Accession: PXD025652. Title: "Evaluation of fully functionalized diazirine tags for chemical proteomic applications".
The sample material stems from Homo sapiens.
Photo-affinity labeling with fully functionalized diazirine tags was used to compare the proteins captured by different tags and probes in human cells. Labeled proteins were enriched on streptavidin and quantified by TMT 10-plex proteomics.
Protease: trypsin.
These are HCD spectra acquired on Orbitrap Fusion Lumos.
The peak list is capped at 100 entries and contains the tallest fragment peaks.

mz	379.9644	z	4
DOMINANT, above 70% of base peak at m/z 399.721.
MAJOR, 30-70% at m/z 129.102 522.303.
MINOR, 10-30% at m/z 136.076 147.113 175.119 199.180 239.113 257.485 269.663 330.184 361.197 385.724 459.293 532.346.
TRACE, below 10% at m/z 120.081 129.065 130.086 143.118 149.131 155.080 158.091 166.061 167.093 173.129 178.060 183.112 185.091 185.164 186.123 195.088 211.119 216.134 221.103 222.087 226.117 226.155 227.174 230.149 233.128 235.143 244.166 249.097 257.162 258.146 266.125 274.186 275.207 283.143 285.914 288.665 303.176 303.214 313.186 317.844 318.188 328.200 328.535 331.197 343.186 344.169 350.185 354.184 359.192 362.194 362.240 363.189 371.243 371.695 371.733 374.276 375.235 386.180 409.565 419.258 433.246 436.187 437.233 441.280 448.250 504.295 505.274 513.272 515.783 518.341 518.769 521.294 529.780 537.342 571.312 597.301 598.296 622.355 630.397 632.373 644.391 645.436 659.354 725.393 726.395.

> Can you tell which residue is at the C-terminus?
It is lysine (K).

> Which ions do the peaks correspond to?
399.721,b6++
129.102,y1-H2O
459.293,y4
136.076,Imm-Y
269.663,b4++
147.113,y1
318.188,b5++
130.086,y1-NH3
362.240,y3
230.149,y4++
275.207,y2
313.186,internal PSK
529.780,b8++
448.250,b7++
441.280,y4-H2O
521.294,b4-NH3
622.355,y5

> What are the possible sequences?
- RRPQPYPYPSKK - 0.99

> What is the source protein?
Thioredoxin-related transmembrane protein 1 (TMX1, Q9H3N1), residues 212 to 223.

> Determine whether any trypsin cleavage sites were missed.
Missed cleavage count: 2; located after R1 and K11.